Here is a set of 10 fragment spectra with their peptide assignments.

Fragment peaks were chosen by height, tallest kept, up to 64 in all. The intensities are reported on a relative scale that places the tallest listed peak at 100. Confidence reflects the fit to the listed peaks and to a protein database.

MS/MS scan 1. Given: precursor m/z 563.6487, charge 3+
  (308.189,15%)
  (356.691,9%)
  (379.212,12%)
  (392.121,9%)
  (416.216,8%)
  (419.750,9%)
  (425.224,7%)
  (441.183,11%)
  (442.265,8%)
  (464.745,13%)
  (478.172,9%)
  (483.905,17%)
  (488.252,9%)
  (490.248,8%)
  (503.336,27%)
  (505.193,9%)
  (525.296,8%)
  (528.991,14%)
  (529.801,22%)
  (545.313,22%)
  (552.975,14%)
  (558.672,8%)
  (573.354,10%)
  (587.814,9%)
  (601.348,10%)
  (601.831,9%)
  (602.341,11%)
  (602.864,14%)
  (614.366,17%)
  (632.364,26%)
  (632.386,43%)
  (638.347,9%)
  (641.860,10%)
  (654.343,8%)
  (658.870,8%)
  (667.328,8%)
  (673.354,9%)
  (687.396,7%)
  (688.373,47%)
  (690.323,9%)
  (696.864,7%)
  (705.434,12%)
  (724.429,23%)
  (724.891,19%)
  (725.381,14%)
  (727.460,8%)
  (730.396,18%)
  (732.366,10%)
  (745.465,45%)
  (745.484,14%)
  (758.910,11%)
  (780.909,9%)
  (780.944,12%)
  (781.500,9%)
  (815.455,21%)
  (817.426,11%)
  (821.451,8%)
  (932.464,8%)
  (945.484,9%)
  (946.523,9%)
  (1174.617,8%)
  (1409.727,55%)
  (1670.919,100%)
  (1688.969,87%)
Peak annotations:
503.336 → y4
632.364 → y5 +E
745.465 → y6 +L
658.870 → y11++
780.909 → y13++ +LM
488.252 → b4
601.348 → b5 +I
688.373 → b6 +S
614.366 → y5-H2O
727.460 → y6-H2O
Proposed sequence: KLMDISQQLETVKR
Confidence: 0.99
Runners-up: none close
PTMs: none

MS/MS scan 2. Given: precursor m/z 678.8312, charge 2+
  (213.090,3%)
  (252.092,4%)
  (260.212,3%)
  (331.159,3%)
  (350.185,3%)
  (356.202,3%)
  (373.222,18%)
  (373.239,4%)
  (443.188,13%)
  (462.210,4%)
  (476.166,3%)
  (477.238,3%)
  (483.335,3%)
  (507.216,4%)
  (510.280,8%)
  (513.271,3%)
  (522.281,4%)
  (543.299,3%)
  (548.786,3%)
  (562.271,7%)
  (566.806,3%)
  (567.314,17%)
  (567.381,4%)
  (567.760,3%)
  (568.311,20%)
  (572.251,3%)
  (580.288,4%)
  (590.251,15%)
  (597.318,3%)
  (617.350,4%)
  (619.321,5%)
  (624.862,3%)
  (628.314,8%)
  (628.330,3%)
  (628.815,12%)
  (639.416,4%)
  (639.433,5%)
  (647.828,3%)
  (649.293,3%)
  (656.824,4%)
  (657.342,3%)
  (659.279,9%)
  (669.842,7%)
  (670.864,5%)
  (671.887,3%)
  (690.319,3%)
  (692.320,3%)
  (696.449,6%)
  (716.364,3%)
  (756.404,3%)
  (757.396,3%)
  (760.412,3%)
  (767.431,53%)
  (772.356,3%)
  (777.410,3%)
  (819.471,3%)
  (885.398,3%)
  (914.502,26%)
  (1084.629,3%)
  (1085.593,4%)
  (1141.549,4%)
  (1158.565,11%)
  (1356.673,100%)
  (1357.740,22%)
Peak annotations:
373.222 → y3 +PTR
510.280 → y4 +H
767.431 → y7 +SIG
914.502 → y8 +F
1158.565 → y10 +DE
628.314 → y11++ +P
443.188 → b4
590.251 → b5 +F
356.202 → y3-NH3
513.271 → y9-H2O++
1141.549 → y10-NH3
659.279 → b6-H2O
772.356 → b7-H2O
1356.673 → prec
477.238 → EFSI internal
628.815 → y11++ 13C
Proposed sequence: TPDEFSIGHPTR
Confidence: 0.99
Runners-up: none close
PTMs: none

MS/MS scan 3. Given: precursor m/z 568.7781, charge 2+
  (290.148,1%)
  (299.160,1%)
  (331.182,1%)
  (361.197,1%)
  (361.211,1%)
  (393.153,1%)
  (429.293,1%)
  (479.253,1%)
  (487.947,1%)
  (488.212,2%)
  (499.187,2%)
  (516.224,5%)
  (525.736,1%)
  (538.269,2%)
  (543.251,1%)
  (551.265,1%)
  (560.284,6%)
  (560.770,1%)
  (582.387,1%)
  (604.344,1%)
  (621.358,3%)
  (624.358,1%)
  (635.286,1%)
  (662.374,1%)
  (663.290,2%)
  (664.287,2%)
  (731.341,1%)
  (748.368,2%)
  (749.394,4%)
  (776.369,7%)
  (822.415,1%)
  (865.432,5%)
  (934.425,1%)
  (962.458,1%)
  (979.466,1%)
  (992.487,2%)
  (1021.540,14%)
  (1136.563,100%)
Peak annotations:
361.197 → y2 +WR
621.358 → y4 +FL
865.432 → y6 +DE
1021.540 → y7 +R
663.290 → b5
776.369 → b6 +L
962.458 → b7 +W
499.187 → b4-NH3
635.286 → a5
748.368 → a6
1136.563 → prec
Proposed sequence: DRDEFLWR
Confidence: 0.98
Runners-up: none close
PTMs: none

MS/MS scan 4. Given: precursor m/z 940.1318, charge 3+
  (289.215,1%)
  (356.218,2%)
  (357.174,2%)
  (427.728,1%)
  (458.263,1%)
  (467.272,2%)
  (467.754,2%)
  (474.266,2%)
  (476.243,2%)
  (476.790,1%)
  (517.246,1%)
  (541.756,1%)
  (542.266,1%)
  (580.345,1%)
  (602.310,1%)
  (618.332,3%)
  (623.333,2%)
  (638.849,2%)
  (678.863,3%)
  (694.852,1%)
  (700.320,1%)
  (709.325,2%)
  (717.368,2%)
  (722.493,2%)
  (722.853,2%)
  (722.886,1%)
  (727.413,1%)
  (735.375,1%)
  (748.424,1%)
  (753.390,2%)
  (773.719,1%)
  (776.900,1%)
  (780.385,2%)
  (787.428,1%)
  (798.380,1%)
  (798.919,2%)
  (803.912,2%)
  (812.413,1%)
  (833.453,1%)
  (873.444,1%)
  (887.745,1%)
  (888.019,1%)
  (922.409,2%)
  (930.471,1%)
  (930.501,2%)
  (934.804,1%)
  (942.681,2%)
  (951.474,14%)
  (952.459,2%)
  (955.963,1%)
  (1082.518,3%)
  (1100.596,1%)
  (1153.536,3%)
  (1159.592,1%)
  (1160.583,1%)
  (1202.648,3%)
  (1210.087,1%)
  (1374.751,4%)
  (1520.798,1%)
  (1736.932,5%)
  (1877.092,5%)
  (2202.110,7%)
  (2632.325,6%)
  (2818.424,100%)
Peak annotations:
474.266 → y4
717.368 → y7 +DGA
951.474 → y9 +PH
476.243 → y9++
1082.518 → y10 +M
541.756 → y10++
1153.536 → y11 +A
722.853 → y14++ +SGF
2202.110 → y22
2632.325 → y26
1374.751 → b14
833.453 → b17++ +SGF
1736.932 → b18 +A
700.320 → y7-NH3
678.863 → b14-H2O++
722.886 → b15-NH3++
2818.424 → prec
Proposed sequence: SVLTTDPAKGGAYLSGFAMPHDGAGEIR
Confidence: 0.90
Runners-up: none close
PTMs: none

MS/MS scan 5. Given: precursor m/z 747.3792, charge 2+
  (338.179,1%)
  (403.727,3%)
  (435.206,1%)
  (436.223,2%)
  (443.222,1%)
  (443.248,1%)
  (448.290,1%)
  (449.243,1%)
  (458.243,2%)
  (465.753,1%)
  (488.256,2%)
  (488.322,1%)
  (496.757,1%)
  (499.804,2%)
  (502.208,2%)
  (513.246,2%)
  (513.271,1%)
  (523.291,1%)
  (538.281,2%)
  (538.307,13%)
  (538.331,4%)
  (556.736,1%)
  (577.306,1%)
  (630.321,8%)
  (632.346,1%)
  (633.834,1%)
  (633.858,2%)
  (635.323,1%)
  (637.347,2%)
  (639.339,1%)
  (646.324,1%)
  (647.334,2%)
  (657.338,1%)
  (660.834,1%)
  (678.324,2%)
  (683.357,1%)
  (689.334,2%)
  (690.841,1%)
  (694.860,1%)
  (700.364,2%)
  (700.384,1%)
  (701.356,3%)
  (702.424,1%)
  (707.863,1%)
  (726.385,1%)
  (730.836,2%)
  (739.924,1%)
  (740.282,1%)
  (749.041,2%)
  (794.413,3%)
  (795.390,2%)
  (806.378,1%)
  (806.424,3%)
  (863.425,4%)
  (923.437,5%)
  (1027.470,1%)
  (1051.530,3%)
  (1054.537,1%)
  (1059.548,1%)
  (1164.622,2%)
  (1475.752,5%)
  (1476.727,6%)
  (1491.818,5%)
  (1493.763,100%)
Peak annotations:
435.206 → y4
923.437 → y8
1051.530 → y9 +K
1164.622 → y10 +L
443.222 → b4
700.364 → b6 +KE
863.425 → b7 +Y
1059.548 → b9 +PV
694.860 → y12-H2O++
Proposed sequence: SNQLKEYPVGAC[+57.0215]K
Confidence: 0.90
Runners-up: none close
PTMs: carbamidomethylation on C12

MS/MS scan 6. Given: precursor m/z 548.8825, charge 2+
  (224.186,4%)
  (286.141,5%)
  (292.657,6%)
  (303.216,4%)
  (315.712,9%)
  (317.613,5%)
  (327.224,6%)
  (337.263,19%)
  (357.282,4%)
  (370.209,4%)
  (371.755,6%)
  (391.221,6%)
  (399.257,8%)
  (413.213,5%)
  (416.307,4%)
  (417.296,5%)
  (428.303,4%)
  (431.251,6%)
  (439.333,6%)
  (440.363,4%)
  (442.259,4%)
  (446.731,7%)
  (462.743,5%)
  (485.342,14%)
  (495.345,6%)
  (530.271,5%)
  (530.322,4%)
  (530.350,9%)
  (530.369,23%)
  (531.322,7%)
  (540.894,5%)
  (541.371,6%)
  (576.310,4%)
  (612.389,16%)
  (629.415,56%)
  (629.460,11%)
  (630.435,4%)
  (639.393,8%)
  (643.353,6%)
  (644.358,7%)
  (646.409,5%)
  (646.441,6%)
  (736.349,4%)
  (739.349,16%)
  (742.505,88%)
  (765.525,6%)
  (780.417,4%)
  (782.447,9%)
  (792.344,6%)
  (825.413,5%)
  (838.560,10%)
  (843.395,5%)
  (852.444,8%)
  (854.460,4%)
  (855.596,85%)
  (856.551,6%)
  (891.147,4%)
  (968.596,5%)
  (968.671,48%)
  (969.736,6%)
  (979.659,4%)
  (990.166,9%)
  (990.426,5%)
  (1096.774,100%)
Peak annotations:
303.216 → y2 +KR
416.307 → y3 +L
530.350 → y4 +N
629.415 → y5 +V
742.505 → y6 +L
371.755 → y6++
855.596 → y7 +L
428.303 → y7++
968.671 → y8 +L
612.389 → y5-NH3
838.560 → y7-NH3
337.263 → b3-H2O
1096.774 → prec
439.333 → LLLV internal
Proposed sequence: KLLLVNLKR
Confidence: 0.99
Runners-up: none close
PTMs: none

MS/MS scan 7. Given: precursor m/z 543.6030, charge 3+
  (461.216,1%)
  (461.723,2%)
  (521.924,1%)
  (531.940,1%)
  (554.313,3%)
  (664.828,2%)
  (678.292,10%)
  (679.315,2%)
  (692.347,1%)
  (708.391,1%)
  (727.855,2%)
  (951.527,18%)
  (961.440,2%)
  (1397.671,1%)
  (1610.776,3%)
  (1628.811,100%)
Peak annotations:
554.313 → y6
708.391 → y8 +GP
951.527 → y10 +SR
664.828 → y13++ +DFD
678.292 → b6
461.216 → b8++ +SR
1397.671 → b14
727.855 → b15++ +G
961.440 → b9-NH3
1628.811 → prec
Proposed sequence: GSRDFDSRGPPPGAGR
Confidence: 0.90
Runners-up: none close
PTMs: none

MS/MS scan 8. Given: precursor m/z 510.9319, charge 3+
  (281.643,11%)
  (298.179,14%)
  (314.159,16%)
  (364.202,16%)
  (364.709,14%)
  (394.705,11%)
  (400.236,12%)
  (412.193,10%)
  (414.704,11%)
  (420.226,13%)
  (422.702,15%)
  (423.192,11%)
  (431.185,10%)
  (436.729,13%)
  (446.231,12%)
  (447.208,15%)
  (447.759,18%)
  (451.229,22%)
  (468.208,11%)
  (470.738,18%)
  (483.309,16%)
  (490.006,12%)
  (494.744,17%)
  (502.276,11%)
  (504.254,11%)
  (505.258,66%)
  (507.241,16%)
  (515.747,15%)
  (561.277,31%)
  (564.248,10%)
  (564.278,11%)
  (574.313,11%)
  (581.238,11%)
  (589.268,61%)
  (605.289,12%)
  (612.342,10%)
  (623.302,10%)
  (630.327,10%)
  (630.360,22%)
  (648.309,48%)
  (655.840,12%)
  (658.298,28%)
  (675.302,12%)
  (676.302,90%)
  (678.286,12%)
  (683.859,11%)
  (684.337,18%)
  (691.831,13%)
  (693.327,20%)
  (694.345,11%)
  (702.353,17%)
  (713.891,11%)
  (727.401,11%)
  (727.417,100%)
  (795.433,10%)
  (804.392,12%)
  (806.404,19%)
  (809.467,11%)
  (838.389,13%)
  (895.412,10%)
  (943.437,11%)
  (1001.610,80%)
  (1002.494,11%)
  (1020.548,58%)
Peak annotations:
630.360 → y6
727.401 → y7 +P
364.202 → y7++
589.268 → b5
676.302 → b6 +S
804.392 → b7 +K
451.229 → b8++ +P
515.747 → b9++ +E
564.278 → b10++ +P
612.342 → y6-H2O
658.298 → b6-H2O
507.241 → b9-NH3++
684.337 → b13-NH3++
505.258 → prec-NH3+++
298.179 → PSL internal
Proposed sequence: SSREESKPEPSLGK
Confidence: 0.90
Runners-up: none close
PTMs: none

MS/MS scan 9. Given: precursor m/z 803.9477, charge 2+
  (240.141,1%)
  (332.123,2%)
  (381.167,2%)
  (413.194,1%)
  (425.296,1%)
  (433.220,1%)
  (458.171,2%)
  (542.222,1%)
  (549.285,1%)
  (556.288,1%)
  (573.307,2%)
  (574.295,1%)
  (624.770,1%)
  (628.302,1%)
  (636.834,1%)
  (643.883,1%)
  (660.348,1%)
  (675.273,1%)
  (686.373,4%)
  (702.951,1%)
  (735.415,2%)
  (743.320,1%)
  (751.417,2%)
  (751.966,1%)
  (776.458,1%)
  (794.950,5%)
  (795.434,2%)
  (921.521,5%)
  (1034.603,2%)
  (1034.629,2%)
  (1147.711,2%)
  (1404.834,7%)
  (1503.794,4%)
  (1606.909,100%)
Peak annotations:
735.415 → y6
921.521 → y8 +SV
1034.603 → y9 +L
1404.834 → y12 +EKL
686.373 → b6
751.417 → y13-H2O++
794.950 → prec-H2O++
795.434 → prec-NH3++
Proposed sequence: SDEKLLSVFREGVK
Confidence: 0.90
Runners-up: none close
PTMs: none

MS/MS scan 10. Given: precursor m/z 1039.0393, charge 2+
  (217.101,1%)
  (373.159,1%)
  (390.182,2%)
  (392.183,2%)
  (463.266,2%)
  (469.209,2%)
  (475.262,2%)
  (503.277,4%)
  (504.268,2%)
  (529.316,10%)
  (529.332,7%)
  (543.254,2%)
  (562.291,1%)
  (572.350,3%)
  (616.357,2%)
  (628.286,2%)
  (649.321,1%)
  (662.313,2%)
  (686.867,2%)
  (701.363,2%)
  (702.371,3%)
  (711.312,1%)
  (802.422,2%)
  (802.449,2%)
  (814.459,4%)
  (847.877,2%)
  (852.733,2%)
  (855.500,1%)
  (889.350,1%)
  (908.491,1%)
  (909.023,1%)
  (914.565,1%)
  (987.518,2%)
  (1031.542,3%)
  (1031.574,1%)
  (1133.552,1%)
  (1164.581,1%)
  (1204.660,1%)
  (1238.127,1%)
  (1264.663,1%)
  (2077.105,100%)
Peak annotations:
529.316 → y4
701.363 → y6 +GD
814.459 → y7 +L
1204.660 → y10 +YQV
908.491 → y16++
390.182 → b3 +NFQ
503.277 → b4 +I
616.357 → b5 +L
802.422 → b7 +GE
1164.581 → b10 +AYQ
373.159 → b3-NH3
2077.105 → prec
Proposed sequence: NFQILGEAYQVLGDPEKR
Confidence: 0.90
Runners-up: none close
PTMs: none

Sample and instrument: Species of origin: Arabidopsis thaliana. Sample details: material: seedlings; time: 10 days; extract: anti-GFP immunoprecipitation. The proteins were cleaved with trypsin. Instrument and fragmentation method: timsTOF Pro, CID.